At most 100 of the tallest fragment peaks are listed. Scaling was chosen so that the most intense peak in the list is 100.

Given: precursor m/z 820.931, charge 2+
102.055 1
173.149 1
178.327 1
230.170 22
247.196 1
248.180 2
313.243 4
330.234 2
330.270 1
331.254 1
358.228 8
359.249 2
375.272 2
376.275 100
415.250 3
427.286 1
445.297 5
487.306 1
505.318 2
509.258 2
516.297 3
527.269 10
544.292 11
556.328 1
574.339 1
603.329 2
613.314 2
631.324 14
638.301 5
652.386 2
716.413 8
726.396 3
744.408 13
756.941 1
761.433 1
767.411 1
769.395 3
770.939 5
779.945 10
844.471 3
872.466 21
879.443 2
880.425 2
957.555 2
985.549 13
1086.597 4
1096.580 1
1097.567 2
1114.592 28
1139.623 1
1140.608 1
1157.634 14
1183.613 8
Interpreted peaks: y1 +K(+229.16) (376.275); y2 +C(+47.98) (527.269); y4 +LE (769.395); y7 +SIQ (1097.567); b1 +(+229.16)-Q (358.228); b2 +G (415.250); b3 +E (544.292); b4 +S (631.324); b5 +I (744.408); b6 +Q (872.466); b7 +L (985.549); b8 +E (1114.592); y1-NH3 (359.249); y2-H2O (509.258); y3-H2O (638.301); y5-H2O (879.443); y5-NH3 (880.425); b4-H2O (613.314); b5-H2O (726.396); b8-H2O (1096.580); a1 (330.234); a3 (516.297); a4 (603.329); a5 (716.413); a6 (844.471); a7 (957.555); a8 (1086.597); imm. E (102.055); whole tag (230.170)
Best match: (+229.16)-QGESIQLEC(+47.98)K(+229.16)
Probability correct: 90%
Could also be: none close
Mods: a TMT 6/10/11-plex tag on the N-terminus, trioxidation on C9 and a TMT 6/10/11-plex tag on K10; Chemical formula: C62[13C]8H119N15[15N]2O25S; Matched intensity: 80%; Protein: Titin (Ttn, A2ASS6); Organism: Mus musculus; Residues the ladder does not order: none

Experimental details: The origin of the sample is Mus musculus. Experimental condition: strain: C57BL/6J; material: quadriceps muscle; extract: TiO2 phosphopeptide enrichment (acetyl-lysine flow-through); sex: female; mixed groups: young, aged, aged + Corylin, pooled reference. enzyme=trypsin. Which instrument? Orbitrap Fusion Lumos.